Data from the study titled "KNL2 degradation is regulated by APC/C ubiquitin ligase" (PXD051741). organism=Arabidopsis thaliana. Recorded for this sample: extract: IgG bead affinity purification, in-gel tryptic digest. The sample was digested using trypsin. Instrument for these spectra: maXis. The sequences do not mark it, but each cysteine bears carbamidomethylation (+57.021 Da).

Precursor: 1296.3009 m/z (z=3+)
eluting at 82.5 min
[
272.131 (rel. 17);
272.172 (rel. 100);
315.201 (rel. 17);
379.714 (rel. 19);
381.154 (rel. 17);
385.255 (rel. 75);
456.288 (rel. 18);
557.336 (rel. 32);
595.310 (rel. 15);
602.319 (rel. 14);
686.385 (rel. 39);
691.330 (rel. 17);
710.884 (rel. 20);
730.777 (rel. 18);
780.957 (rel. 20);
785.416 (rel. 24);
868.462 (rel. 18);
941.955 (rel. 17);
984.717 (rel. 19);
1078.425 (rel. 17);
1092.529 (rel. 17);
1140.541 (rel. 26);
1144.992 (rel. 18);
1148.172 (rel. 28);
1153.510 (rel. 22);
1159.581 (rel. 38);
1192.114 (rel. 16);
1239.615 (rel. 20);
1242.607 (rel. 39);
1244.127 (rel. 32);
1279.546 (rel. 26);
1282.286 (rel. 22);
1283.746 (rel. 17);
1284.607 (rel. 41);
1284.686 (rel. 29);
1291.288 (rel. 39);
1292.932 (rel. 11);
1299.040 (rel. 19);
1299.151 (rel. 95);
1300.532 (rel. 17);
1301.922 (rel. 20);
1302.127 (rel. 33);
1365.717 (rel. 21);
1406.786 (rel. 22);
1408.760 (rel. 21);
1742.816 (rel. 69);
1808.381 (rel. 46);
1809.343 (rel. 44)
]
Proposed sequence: VVDVVGPTTCDITM[+15.9949]DETQELVQGVDQELLETALPR
Certainty: about even, 60%
Other contenders: other (about even, 40%)
Measured neutral mass: 3885.881 Da
Ions assigned:
* 272.172 = y2
* 385.255 = y3
* 456.288 = y4
* 557.336 = y5
* 686.385 = y6
* 868.462 = b9
* 1192.114 = y21^2
* 1284.686 = y11
* 1365.717 = y12-18